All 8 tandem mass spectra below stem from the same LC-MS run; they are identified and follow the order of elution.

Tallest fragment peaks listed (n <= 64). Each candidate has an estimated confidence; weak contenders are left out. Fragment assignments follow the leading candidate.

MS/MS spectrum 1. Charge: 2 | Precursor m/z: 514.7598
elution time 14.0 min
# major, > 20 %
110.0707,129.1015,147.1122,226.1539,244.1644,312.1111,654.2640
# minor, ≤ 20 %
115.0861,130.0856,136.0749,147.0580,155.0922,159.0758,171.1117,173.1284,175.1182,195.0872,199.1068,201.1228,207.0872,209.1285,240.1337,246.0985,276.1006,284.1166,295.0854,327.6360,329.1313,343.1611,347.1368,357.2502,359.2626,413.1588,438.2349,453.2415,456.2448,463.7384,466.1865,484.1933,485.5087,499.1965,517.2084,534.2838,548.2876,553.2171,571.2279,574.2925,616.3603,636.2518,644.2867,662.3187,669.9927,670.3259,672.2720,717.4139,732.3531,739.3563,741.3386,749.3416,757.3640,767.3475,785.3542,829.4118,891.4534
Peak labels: 110.0707 is imm H | 129.1015 is y1-H2O | 130.0856 is y1-NH3 | 147.1122 is y1 | 159.0758 is int. AS | 226.1539 is y2-H2O | 244.1644 is y2 | 276.1006 is int. C[+71.0371]T | 284.1166 is a2 | 312.1111 is b2 | 327.6360 is b6-H2O++ | 347.1368 is int. C[+71.0371]TA | 357.2502 is y3 | 413.1588 is b3 | 466.1865 is b4-H2O | 484.1933 is b4 | 553.2171 is b5-H2O | 571.2279 is b5 | 616.3603 is y6 | 654.2640 is b6-H2O | 672.2720 is b6 | 717.4139 is y7 | 757.3640 is a7 | 767.3475 is b7-H2O | 785.3542 is b7 | 891.4534 is y8
Candidate peptides: {"HC[+71.0371]TASTLPK": "90%"}
Protein: Cytoskeleton-associated protein 5 (CKAP5, Q14008)
Protein's organism: Homo sapiens

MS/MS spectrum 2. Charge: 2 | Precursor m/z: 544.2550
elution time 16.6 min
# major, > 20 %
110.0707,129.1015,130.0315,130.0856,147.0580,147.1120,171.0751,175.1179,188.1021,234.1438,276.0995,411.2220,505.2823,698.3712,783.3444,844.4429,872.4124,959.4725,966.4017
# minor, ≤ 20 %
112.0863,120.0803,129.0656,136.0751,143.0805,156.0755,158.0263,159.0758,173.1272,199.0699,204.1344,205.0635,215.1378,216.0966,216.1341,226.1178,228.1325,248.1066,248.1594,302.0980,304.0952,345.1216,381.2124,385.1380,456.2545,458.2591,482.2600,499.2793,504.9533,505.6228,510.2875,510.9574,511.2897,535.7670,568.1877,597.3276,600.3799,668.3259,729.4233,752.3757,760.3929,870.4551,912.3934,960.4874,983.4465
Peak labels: 129.1015 is y1-H2O | 130.0856 is y1-NH3 | 136.0751 is imm Y | 147.1120 is y1 | 188.1021 is a2 | 199.0699 is b2-NH3 | 216.0966 is b2 | 248.1594 is y2 | 411.2220 is y3 | 510.2875 is y4 | 597.3276 is y5 | 698.3712 is y6 | 872.4124 is y7
Candidate peptides: {"NTC[+71.0371]TSVYTK": "90%"}
Protein: DNA-dependent protein kinase catalytic subunit (PRKDC, P78527)
Protein's organism: Homo sapiens
Probably co-isolated: KDDEVQVVR [z=2] - 175.1179 is y1 | 600.3799 is y5 | 729.4233 is y6 | 844.4429 is y7 | 959.4725 is y8

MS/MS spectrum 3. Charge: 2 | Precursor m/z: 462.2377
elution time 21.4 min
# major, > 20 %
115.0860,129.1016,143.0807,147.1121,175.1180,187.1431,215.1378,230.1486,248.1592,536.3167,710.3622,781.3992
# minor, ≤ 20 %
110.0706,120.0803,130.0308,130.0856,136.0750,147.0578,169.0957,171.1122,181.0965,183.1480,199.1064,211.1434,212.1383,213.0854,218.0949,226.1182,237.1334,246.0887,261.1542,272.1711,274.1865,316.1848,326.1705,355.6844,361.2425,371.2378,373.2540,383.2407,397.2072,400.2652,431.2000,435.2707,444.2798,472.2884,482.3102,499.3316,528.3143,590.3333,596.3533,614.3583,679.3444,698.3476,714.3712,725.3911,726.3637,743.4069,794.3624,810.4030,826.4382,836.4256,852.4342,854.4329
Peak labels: 115.0860 is a2 | 136.0750 is imm Y | 143.0807 is b2 | 175.1180 is y1 | 274.1865 is y2 | 355.6844 is y5++ | 373.2540 is y3 | 536.3167 is y4 | 710.3622 is y5 | 781.3992 is y6 | 852.4342 is y7
Candidate peptides: {"AAAC[+71.0371]YVVR": "90%"}
Protein: Zinc finger and BTB domain-containing protein 11 (ZBTB11, O95625)
Protein's organism: Homo sapiens

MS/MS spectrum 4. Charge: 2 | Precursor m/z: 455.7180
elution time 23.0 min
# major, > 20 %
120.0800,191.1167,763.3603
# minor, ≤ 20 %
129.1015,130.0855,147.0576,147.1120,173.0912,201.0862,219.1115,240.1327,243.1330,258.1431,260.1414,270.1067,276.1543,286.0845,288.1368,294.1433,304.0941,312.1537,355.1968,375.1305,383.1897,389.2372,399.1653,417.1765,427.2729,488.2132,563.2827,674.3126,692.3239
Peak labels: 120.0800 is imm F | 129.1015 is y1-H2O | 130.0855 is y1-NH3 | 147.1120 is y1 | 173.0912 is int. AE-CO | 191.1167 is a2 | 201.0862 is int. AE | 219.1115 is b2 | 243.1330 is int. LE | 258.1431 is y2-H2O | 260.1414 is int. C[+71.0371]L-CO | 276.1543 is y2 | 286.0845 is int. EC[+71.0371]-H2O | 288.1368 is int. C[+71.0371]L | 304.0941 is int. EC[+71.0371] | 375.1305 is int. AEC[+71.0371] | 389.2372 is y3 | 399.1653 is int. EC[+71.0371]L-H2O | 417.1765 is int. EC[+71.0371]L | 488.2132 is int. AEC[+71.0371]L | 563.2827 is y4 | 674.3126 is y5-H2O | 692.3239 is y5 | 763.3603 is y6
Candidate peptides: {"FAEC[+71.0371]LEK": "90%"}
Protein: Serine/arginine repetitive matrix protein 1 (SRRM1, Q8IYB3)
Protein's organism: Homo sapiens

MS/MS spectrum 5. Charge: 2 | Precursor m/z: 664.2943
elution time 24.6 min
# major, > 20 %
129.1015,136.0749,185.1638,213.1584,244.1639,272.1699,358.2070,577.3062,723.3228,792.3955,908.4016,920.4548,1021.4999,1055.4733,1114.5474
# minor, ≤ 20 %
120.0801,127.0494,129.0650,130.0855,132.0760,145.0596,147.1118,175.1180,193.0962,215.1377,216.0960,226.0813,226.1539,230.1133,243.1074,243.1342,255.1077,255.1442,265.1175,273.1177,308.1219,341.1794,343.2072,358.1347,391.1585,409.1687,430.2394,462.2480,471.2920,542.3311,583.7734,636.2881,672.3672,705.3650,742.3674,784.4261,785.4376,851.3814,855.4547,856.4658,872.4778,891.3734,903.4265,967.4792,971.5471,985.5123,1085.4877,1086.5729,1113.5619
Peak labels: 120.0801 is imm F | 127.0494 is b2-H2O | 145.0596 is b2 | 175.1180 is y1 | 255.1077 is b3-H2O | 273.1177 is b3 | 462.2480 is y3 | 636.2881 is y4 | 723.3228 is y5 | 851.3814 is y6 | 891.3734 is y7-NH3 | 908.4016 is y7 | 1055.4733 is y8
Candidate peptides: {"GSQFGQSC[+71.0371]C[+71.0371]LR": "90%"}
Protein: Bifunctional glutamate/proline--tRNA ligase (EPRS1, P07814)
Protein's organism: Homo sapiens

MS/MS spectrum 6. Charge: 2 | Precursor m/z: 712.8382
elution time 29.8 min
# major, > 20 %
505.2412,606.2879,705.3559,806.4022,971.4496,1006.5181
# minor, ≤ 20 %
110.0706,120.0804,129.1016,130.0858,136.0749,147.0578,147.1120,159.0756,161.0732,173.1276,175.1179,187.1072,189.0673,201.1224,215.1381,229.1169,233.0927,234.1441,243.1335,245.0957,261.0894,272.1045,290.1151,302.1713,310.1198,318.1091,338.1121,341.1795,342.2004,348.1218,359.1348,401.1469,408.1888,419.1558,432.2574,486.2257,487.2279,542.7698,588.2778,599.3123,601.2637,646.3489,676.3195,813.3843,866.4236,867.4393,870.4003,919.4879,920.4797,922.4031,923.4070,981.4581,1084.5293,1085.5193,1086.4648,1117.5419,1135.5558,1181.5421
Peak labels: 129.1016 is y1-H2O | 130.0858 is y1-NH3 | 147.1120 is y1 | 159.0756 is b2 | 161.0732 is int. GM-CO | 173.1276 is int. SL-CO | 189.0673 is int. GM | 201.1224 is int. SL | 215.1381 is int. LT | 233.0927 is int. ME-CO | 234.1441 is y2 | 261.0894 is int. ME | 272.1045 is b3-H2O | 290.1151 is b3 | 302.1713 is int. SLT | 318.1091 is int. GME | 348.1218 is int. MES | 359.1348 is int. PC[+71.0371]S | 401.1469 is b4-H2O | 408.1888 is y3 | 419.1558 is b4 | 487.2279 is y4-H2O | 505.2412 is y4 | 588.2778 is y5-H2O | 601.2637 is b6-H2O | 606.2879 is y5 | 705.3559 is y6 | 806.4022 is y7 | 919.4879 is y8 | 1006.5181 is y9 | 1117.5419 is y10-H2O | 1135.5558 is y10
Candidate peptides: {"TGMESLTVTPC[+71.0371]SK": "90%"}
Protein: Pre-mRNA-splicing factor ATP-dependent RNA helicase DHX16 (DHX16, O60231)
Protein's organism: Homo sapiens

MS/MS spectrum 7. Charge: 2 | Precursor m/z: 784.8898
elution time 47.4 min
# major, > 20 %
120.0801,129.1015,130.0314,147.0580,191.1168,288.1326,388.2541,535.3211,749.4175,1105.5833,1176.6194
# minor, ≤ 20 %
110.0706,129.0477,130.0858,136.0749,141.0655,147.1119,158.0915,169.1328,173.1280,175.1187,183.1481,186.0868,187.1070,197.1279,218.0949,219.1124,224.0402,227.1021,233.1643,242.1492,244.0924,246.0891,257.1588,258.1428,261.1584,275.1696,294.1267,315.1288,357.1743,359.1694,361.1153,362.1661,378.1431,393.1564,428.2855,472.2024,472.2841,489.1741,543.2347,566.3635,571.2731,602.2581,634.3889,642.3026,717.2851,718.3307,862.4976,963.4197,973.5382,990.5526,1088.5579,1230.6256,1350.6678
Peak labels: 120.0801 is imm F | 129.1015 is y1-H2O | 130.0858 is y1-NH3 | 147.1119 is y1 | 191.1168 is a2 | 218.0949 is int. C[+71.0371]A-CO | 219.1124 is b2 | 233.1643 is int. FL-CO | 242.1492 is int. QL | 244.0924 is int. DQ | 246.0891 is int. C[+71.0371]A | 257.1588 is y2-H2O | 258.1428 is y2-NH3 | 261.1584 is int. FL | 275.1696 is y2 | 315.1288 is int. ADQ | 357.1743 is int. DQL | 361.1153 is int. C[+71.0371]AD | 362.1661 is int. DVF | 388.2541 is y3 | 393.1564 is b3 | 472.2024 is int. DQLD | 489.1741 is int. C[+71.0371]ADQ | 535.3211 is y4 | 634.3889 is y5 | 749.4175 is y6 | 862.4976 is y7 | 973.5382 is y8-NH3 | 990.5526 is y8 | 1088.5579 is y9-NH3 | 1105.5833 is y9 | 1176.6194 is y10 | 1350.6678 is y11
Candidate peptides: {"AFC[+71.0371]ADQLDVFLQK": "90%"}
Protein: RNA-binding protein 27 (RBM27, Q9P2N5)
Protein's organism: Homo sapiens

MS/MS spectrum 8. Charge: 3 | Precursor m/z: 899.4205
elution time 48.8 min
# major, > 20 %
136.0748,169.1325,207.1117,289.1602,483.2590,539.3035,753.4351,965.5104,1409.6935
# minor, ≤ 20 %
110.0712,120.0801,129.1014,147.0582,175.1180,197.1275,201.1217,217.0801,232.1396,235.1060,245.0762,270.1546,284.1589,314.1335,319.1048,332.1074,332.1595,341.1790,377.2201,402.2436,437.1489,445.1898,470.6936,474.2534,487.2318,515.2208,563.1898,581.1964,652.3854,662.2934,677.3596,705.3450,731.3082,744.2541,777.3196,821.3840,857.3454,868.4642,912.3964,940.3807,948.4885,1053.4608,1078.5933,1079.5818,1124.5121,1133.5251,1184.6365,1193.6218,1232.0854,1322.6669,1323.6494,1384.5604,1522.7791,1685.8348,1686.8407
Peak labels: 110.0712 is imm H | 120.0801 is imm F | 136.0748 is imm Y | 169.1325 is int. PV-CO | 175.1180 is y1 | 197.1275 is int. PV | 201.1217 is int. LS | 207.1117 is a2 | 217.0801 is int. SE | 232.1396 is y2 | 235.1060 is b2 | 245.0762 is int. ED | 270.1546 is y5++ | 284.1589 is int. PVS | 289.1602 is y3 | 314.1335 is int. PDT | 319.1048 is int. SGC[+71.0371] | 332.1074 is int. SED | 332.1595 is b3 | 341.1790 is int. PVSG | 377.2201 is y7++ | 402.2436 is y4 | 437.1489 is int. C[+71.0371]FD | 445.1898 is int. LSED | 474.2534 is y9-H2O++ | 483.2590 is y9++ | 539.3035 is y5 | 652.3854 is y6 | 662.2934 is int. PVSGC[+71.0371]F | 677.3596 is int. PDTIHI | 705.3450 is y13++ | 731.3082 is b7-H2O | 753.4351 is y7 | 821.3840 is y22+++ | 868.4642 is y8 | 948.4885 is y9-NH3 | 965.5104 is y9 | 1078.5933 is y10 | 1124.5121 is y20-H2O++ | 1133.5251 is y20++ | 1193.6218 is y11 | 1322.6669 is y12 | 1409.6935 is y13 | 1522.7791 is y14 | 1685.8348 is y15 | 1686.8407 is y15 isotope
Candidate peptides: {"AYPVSGC[+71.0371]FDYLSEDLPDTIHIGGR": "90%"}
Protein: Death-inducer obliterator 1 (DIDO1, Q9BTC0)
Protein's organism: Homo sapiens

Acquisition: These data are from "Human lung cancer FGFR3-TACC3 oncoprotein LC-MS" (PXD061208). Sampled organism(s): Homo sapiens. Recorded for this sample: strain: A549; material: cell lysate immunoprecipitate; extract: anti-FLAG immunoprecipitation. Protease for the digest: trypsin. Mass spectrometer: Orbitrap Exploris 480. Fragmentation method: HCD.